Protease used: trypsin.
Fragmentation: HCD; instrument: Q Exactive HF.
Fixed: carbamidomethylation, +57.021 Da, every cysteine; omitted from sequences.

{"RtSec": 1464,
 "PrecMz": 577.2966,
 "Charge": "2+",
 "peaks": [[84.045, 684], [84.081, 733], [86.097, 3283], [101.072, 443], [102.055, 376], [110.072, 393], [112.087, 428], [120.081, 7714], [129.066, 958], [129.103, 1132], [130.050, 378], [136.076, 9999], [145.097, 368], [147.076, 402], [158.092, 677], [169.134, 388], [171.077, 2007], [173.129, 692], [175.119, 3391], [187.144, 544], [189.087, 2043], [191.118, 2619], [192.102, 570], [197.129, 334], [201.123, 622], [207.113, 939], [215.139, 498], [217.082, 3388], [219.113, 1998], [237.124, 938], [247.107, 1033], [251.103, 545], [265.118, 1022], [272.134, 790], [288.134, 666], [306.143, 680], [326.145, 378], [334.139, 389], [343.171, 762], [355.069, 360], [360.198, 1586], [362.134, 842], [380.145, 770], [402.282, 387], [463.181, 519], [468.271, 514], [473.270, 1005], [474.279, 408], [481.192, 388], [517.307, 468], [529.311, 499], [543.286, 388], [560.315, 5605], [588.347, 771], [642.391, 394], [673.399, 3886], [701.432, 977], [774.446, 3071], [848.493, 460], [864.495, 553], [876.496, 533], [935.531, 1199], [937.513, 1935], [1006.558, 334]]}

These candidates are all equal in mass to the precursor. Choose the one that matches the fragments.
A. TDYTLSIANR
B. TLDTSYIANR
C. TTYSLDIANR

Which one? A, TDYTLSIANR. b and y ions matched in the spectrum: 9 for A, 3 for B and 2 for C.

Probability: 99%
Labelled peaks:
* 136.076 = imm(Y)
* 560.315 = y5+
* 673.399 = y6+
* 175.119 = y1+
* 217.082 = b2+
* 86.097 = imm(L/I)
* 774.446 = y7+
* 189.087 = a2+
* 937.513 = y8+
* 360.198 = y3+
* 247.107 = internal YT-H2O
* 265.118 = internal YT
* 237.124 = internal YT-CO
* 362.134 = b3-H2O+
* 272.134 = y2-NH3+
* 380.145 = b3+
* 343.171 = y3-NH3+
* 173.129 = internal LS-CO
* 158.092 = y1-NH3+
* 201.123 = internal LS
* 187.144 = internal TL-CO
* 463.181 = b4-H2O+
* 215.139 = internal TL
* 112.087 = imm(R-NH3)
* 481.192 = b4+
* 543.286 = y5-NH3+
* 197.129 = internal TL-H2O